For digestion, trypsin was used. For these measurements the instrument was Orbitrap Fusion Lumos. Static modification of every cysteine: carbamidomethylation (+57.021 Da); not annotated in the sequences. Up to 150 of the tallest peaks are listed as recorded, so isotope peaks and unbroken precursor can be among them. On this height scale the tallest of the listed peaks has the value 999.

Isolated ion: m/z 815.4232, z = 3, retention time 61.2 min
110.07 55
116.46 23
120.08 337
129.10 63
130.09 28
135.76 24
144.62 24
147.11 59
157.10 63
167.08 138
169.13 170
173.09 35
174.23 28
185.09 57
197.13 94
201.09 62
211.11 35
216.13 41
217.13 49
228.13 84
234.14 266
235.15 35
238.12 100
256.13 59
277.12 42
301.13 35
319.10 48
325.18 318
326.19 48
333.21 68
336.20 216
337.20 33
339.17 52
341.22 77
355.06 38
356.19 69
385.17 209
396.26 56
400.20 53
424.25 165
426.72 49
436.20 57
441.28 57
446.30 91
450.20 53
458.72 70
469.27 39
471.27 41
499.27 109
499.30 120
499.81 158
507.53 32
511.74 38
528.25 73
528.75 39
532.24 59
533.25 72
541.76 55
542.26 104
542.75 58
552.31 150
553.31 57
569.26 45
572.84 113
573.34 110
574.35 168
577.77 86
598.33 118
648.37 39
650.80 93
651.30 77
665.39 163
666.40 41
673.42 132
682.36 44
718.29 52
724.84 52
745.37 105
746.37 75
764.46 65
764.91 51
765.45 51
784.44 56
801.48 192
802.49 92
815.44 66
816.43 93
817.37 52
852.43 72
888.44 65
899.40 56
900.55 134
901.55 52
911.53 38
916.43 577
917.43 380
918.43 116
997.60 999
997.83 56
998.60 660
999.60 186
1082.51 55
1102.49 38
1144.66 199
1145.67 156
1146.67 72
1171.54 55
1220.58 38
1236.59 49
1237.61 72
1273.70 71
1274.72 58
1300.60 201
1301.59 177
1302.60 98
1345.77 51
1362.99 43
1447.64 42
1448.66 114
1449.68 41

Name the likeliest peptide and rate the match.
{"VVHYVM[+15.9949]GNPSAEFPVQVQLVSK": "99%"}

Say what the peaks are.
immonium H	110.07
immonium F	120.08
y1-H2O	129.10
y1-NH3	130.09
y1	147.11
internal-PS-CO	157.10
internal-PS-H2O	167.08
internal-PV-CO	169.13
internal-AE-CO	173.09
internal-PS	185.09
internal-PV	197.13
internal-AE	201.09
y2-H2O	216.13
internal-VQ	228.13
y2	234.14
y2 isotope	235.15
internal-PSA-H2O	238.12
internal-PSA	256.13
internal-EF	277.12
internal-HY	301.13
internal-M[+15.9949]GN	319.10
internal-PVQ	325.18
internal-PVQ isotope	326.19
y3	333.21
b3	336.20
b3 isotope	337.20
internal-VQL	341.22
internal-QVQ	356.19
internal-PSAE	385.17
internal-VHY	400.20
internal-PVQV	424.25
y4	446.30
b8-NH3++	450.20
b8++	458.72
internal-QVQL	469.27
y9++	499.30
internal-PSAEF	532.24
b10-H2O++	541.76
internal-PVQVQ	552.31
internal-PVQVQ isotope	553.31
y10++	572.84
y10++ isotope	573.34
y5	574.35
b5	598.33
b12++	650.80
b12++ isotope	651.30
internal-PVQVQL	665.39
internal-PVQVQL isotope	666.40
y6	673.42
b6	745.37
b6 isotope	746.37
y14++	764.91
y7	801.48
b8-CH4SO	852.43
a8	888.44
b8-NH3	899.40
y8	900.55
b8	916.43
b8 isotope	917.43
b8 2nd isotope	918.43
y9	997.60
y9 isotope	998.60
y9 2nd isotope	999.60
b10-H2O	1082.51
y10	1144.66
y10 isotope	1145.67
y10 2nd isotope	1146.67
b11	1171.54
b12-CH4SO	1236.59
y11	1273.70
b12	1300.60
b12 isotope	1301.59
b12 2nd isotope	1302.60

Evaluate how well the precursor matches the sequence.
The deviation from the calculated m/z of 815.4263 is -3.8 ppm.

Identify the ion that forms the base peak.
The peak at m/z 997.60 is the ion y9, which here means the last 9 residues (PVQVQLVSK), charge 1+.

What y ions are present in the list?
y1, y2, y3, y4, y5, y6, y7, y8, y9, y10, y11 and y14.

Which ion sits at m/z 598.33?
What appears at m/z 598.33 is b5, namely the first 5 residues (VVHYV), charge 1+.